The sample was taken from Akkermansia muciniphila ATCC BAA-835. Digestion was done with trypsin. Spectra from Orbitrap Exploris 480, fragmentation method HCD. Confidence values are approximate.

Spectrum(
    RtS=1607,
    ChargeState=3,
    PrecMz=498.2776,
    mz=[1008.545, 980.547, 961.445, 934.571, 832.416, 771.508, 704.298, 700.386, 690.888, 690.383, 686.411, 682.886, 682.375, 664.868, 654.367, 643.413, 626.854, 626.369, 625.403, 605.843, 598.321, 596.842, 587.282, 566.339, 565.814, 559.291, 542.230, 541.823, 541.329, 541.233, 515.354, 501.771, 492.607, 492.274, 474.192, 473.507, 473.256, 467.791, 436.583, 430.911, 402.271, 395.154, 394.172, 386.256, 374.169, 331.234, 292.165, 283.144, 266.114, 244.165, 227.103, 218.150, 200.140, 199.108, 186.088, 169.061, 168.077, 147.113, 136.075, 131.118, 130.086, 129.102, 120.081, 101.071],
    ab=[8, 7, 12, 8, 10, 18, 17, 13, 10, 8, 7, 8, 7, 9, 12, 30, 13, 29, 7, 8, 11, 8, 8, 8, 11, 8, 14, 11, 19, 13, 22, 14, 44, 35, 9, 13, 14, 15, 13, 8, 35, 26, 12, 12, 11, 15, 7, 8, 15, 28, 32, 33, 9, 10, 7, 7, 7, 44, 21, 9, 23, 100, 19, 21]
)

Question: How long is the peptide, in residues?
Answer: Residues: 13.

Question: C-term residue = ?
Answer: Lysine [K].

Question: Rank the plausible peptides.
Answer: QGPEFYKQLALAK (confident, 99%)

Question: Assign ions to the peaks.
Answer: a1 101.07 | imm. F 120.08 | y1-H2O 129.10 | y1-NH3 130.09 | imm. Y 136.08 | y1 147.11 | b2-H2O 168.08 | b2-NH3 169.06 | b2 186.09 | int. PE-CO 199.11 | y2-H2O 200.14 | y2 218.15 | int. PE 227.10 | b3-NH3 266.11 | b3 283.14 | int. YK 292.17 | y3 331.23 | int. PEF 374.17 | y7²⁺ 386.26 | b4-H2O 394.17 | b4-NH3 395.15 | y4 402.27 | y11³⁺ 436.58 | y8²⁺ 467.79 | parent-H2O³⁺ 492.27 | parent-NH3³⁺ 492.61 | y5 515.35 | b5-H2O 541.23 | y9²⁺ 541.33 | b5-NH3 542.23 | y10-H2O²⁺ 596.84 | y10²⁺ 605.84 | y6 643.41 | y11²⁺ 654.37 | y12²⁺ 682.89 | b6-H2O 704.30 | y7 771.51 | y8 934.57 | b8-NH3 961.45